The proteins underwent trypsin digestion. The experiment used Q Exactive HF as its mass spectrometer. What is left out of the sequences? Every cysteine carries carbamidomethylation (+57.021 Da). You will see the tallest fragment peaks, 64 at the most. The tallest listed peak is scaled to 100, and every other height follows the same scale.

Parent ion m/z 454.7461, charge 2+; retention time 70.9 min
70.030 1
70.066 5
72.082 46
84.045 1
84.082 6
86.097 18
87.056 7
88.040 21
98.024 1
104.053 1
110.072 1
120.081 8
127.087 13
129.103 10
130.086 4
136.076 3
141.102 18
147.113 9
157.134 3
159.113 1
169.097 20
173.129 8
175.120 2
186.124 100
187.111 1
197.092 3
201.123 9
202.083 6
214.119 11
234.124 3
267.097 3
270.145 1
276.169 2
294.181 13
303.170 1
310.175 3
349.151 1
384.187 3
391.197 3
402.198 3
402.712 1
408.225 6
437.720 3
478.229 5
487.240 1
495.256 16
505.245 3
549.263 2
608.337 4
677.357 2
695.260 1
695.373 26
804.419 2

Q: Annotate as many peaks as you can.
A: 147.113 [y1 +K], 294.181 [y2 +F], 408.225 [y3 +N], 495.256 [y4 +S], 608.337 [y5 +L], 695.373 [y6 +S], 214.119 [b2 +NV], 129.103 [y1-H2O], 130.086 [y1-NH3], 276.169 [y2-H2O], 391.197 [y3-NH3], 478.229 [y4-NH3], 677.357 [y6-H2O], 197.092 [b2-NH3], 87.056 [a1], 186.124 [a2], 173.129 [internal SL-CO], 201.123 [internal SL], 202.083 [internal SN], 349.151 [internal SNF], 402.198 [internal SLSN], 72.082 [imm V], 84.082 [imm K-NH3], 86.097 [imm L/I], 120.081 [imm F]

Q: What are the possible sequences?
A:
  NVSLSNFK, firm, 99%

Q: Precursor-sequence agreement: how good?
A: Taking 454.7454 as the calculated m/z, the error equals +1.4 ppm.